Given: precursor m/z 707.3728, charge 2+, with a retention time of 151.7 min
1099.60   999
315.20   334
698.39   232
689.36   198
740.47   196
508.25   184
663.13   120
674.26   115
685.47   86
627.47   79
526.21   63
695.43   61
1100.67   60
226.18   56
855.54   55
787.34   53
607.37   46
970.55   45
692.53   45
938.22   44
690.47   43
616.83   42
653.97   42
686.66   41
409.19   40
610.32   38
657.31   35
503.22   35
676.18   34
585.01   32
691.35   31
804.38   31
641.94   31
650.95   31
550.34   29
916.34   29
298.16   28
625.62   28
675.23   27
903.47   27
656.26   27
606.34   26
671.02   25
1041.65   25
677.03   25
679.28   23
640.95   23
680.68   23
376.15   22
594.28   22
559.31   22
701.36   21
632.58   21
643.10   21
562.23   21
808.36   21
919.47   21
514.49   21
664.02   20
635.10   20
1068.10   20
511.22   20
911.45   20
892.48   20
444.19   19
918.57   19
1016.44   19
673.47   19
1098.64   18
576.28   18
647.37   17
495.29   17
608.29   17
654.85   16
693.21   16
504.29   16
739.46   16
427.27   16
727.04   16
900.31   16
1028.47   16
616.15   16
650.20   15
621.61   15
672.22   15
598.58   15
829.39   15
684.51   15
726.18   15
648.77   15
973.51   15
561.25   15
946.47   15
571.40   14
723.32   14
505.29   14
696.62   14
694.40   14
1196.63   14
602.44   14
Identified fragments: y3 315.20 | y5 559.31 | y6 674.26 | y7 787.34 | b4 627.47 | b5 740.47 | b6 855.54 | b7 970.55 | b8 1099.60 | y3-NH3 298.16 | y6-H2O 656.26 | y6-NH3 657.31 | b4-NH3 610.32 | prec-H2O^2+ 698.39 | y6 iso1 675.23 | b8 iso1 1100.67
Leading candidate: [TMT6plex]-GVQIIDDEPQA (almost certain)
Theoretical neutral mass: 1412.7350 Da
Mass error: -2.8 ppm
Matched intensity: 48%
Protein: Ras-related protein Rab-21 (Rab21, Q6AXT5)
Protein's organism: Rattus norvegicus
Precursor neutral mass: 1412.731 Da

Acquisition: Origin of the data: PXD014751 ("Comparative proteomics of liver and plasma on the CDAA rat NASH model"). Taxon: Rattus norvegicus. Sample details: strain: Han Wistar (RjHan:WI); time: 12 weeks on diet; diet: CDAA and CSAA animals mixed in one TMT plex. Protease for the digest: trypsin. The mass spectrometer used was Orbitrap Fusion Lumos, with CID as the fragmentation method. The fragment scans are low resolution (about ±0.5 m/z).